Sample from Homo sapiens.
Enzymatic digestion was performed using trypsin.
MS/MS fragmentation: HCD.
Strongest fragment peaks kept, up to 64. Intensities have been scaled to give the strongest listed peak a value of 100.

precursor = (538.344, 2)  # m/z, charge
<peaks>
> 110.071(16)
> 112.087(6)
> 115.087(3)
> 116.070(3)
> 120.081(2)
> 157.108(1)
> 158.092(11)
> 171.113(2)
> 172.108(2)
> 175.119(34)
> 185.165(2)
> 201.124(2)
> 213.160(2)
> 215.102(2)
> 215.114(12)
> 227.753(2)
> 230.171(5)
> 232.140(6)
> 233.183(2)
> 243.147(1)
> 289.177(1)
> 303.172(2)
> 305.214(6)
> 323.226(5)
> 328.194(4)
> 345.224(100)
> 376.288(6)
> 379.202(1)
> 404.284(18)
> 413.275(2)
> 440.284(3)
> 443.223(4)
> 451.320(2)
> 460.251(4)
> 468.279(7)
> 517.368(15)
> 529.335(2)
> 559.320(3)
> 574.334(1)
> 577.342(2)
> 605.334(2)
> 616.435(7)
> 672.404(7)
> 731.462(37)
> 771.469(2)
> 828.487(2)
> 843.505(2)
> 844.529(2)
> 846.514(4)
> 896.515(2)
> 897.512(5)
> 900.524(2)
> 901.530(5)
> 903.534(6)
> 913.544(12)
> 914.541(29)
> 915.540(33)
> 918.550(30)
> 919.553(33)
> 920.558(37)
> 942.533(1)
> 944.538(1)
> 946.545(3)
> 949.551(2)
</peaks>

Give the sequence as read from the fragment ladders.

At charge 2+, a precursor m/z of 538.344 gives a neutral mass of 1074.673 Da.

The y ladder begins at 19.018 (water plus a proton) and is read from the C-terminus:
y1 175.119: +156.101 = R
y2 232.140: +57.021 = G
y3 345.224: +113.084 = L/I
y4 460.251: +115.027 = D
y5 559.320: +99.069 = V
y6 672.404: +113.084 = L/I
Subtracting the last y ion from MH+: 403.28 = V with the terminal +304.21

b ladder, read from the N-terminal end, beginning with a proton (1.007):
b1 404.284: +403.277 = V with the terminal +304.21
b2 517.368: +113.084 = L/I
b3 616.435: +99.067 = V
b4 731.462: +115.027 = D
Gap from the last b ion to MH+ - H2O: 326.21 = an unread stretch

The matching peptide is [+304.2071]-VIVDIGR; 1074.672 Da is its calculated mass. Note that the steps do not separate L from I.

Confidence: 0.99
Peak labels:
y3	345.224
b4	731.462
y1	175.119
b1	404.284
b2	517.368
y2-NH3	215.114
y1-NH3	158.092
b3	616.435
y6	672.404
whole tag	305.214
a1	376.288
y2	232.140
imm R-NH3	112.087
y3-NH3	328.194
y4	460.251
y4-NH3	443.223
y5	559.320
internal IV	213.160
internal IG	171.113
internal IV-CO	185.165
precursor-H2O++	529.335
internal VD	215.102
y1-H2O	157.108